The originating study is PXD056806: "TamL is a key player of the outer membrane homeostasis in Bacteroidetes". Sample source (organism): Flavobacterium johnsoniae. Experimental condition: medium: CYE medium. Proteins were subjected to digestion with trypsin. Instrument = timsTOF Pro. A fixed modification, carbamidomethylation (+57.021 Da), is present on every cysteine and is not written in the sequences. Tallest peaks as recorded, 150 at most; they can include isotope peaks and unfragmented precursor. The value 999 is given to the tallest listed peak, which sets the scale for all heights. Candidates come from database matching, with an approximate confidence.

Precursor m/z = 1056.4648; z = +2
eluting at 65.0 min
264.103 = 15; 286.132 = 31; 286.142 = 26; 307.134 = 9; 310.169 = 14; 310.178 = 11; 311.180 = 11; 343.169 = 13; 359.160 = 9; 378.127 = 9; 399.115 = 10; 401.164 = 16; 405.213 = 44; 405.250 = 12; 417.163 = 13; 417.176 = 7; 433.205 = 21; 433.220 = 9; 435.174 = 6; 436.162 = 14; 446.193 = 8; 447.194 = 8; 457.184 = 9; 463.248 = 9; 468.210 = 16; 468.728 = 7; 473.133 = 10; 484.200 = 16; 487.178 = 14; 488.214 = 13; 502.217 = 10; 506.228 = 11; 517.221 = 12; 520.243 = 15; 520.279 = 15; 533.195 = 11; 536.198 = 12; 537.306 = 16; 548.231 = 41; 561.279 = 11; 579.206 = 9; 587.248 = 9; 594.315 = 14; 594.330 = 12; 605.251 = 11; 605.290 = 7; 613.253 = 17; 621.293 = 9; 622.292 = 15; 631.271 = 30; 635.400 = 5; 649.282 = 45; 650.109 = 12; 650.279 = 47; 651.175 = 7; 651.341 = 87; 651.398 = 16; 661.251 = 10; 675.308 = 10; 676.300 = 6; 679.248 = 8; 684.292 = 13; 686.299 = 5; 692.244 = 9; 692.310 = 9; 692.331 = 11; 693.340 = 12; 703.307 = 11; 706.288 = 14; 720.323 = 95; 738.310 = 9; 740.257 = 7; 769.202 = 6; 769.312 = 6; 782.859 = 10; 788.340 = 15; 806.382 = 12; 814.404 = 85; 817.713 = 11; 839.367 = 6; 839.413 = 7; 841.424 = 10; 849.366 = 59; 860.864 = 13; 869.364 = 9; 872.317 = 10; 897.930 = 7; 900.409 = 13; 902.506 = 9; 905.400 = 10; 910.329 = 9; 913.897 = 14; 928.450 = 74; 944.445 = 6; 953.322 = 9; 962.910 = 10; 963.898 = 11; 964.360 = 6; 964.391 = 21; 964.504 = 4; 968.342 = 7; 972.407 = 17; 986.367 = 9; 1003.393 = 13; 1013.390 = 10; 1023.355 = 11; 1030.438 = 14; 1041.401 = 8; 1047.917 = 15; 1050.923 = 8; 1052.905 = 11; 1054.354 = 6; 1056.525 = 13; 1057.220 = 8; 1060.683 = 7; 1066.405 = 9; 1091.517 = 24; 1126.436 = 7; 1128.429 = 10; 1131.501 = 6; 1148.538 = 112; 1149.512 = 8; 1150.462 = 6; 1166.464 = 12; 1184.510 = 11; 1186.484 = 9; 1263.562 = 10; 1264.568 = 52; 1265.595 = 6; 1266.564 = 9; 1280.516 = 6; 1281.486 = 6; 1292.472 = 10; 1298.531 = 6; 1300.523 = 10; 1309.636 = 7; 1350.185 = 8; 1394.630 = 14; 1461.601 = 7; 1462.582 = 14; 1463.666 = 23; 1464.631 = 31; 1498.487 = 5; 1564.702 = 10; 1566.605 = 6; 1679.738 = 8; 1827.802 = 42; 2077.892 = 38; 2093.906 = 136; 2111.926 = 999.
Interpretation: GLDFDTAEDGYNYGGNIYK
Chance of being right: 99%
Modifications: none
Chemical formula: C94H130N22O34
Monoisotopic mass: 2110.9120 Da
Explained intensity: 59%
From protein: Protein involved in gliding motility RemB (SAMN05444388_101257, A0A1M5G520)
Residues: 602-620
Observed mass: 2110.915 Da
Peak labels: 286.142 b3 | 310.178 y2 | 405.213 a4 | 405.250 y3-H2O | 417.163 int(DTAE) | 433.205 b4 | 520.243 a5 | 520.279 y4-NH3 | 537.306 y4 | 548.231 b5 | 594.330 y5 | 621.293 a6 | 631.271 b6-H2O | 649.282 b6 | 651.341 y6 | 692.331 a7 | 720.323 b7 | 782.859 y14 2+ | 814.404 y7 | 849.366 b8 | 905.400 y16-NH3 2+ | 913.897 y16 2+ | 928.450 y8 | 962.910 y17-NH3 2+ | 964.391 b9 | 1003.393 b10-H2O | 1091.517 y9 | 1131.501 y10-NH3 | 1148.538 y10 | 1166.464 b11-H2O | 1263.562 y11 | 1280.516 b12-H2O | 1281.486 b12-NH3 | 1298.531 b12 | 1461.601 b13 | 1463.666 y13 | 1564.702 y14 | 1679.738 y15 | 2111.926 precursor